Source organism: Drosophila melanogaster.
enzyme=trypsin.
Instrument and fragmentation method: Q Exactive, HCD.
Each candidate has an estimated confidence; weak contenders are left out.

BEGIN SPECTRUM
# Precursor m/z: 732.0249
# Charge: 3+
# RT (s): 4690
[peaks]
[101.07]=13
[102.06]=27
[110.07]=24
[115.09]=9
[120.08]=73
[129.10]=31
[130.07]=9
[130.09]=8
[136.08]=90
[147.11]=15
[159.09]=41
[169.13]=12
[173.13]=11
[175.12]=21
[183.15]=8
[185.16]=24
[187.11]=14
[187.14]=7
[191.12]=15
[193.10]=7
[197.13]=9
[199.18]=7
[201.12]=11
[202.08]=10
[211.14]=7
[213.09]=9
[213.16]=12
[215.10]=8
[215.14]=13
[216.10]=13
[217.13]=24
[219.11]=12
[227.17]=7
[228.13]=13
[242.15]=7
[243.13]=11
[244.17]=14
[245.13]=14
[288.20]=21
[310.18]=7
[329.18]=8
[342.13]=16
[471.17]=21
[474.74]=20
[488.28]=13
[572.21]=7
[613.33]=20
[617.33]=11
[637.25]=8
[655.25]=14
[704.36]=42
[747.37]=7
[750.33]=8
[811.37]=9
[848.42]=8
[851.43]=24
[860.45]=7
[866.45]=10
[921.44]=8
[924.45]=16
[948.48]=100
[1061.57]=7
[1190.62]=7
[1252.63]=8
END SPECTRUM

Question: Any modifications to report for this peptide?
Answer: No modifications to list.

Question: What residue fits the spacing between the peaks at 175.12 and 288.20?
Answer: Delta = 113.08; match: leucine or isoleucine (L/I) (residue mass 113.08).

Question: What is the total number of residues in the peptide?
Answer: Length: 19 residues.

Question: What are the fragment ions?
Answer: y1 175.12, y2 288.20, y4 488.28, y5 617.33, y6 704.36, y7 851.43, y8 948.48, y8(2+) 474.74, y9 1061.57, y10 1190.62, b2 219.11, a2 191.12, PDE internal 342.13, PDEE internal 471.17, immonium E 102.06, immonium F 120.08

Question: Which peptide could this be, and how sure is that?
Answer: FAPDEETTIELPFSEAELR
Confidence: very strong, 99%

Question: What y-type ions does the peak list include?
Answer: y1, y2, y4, y5, y6, y7, y8, y9 and y10.

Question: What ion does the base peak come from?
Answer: At m/z 948.48 the ion is y8, which denotes the last 8 residues (PFSEAELR), charge 1+.

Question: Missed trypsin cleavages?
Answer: There are none.

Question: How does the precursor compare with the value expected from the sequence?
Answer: Theoretical m/z 732.0232; mass error +2.3 ppm.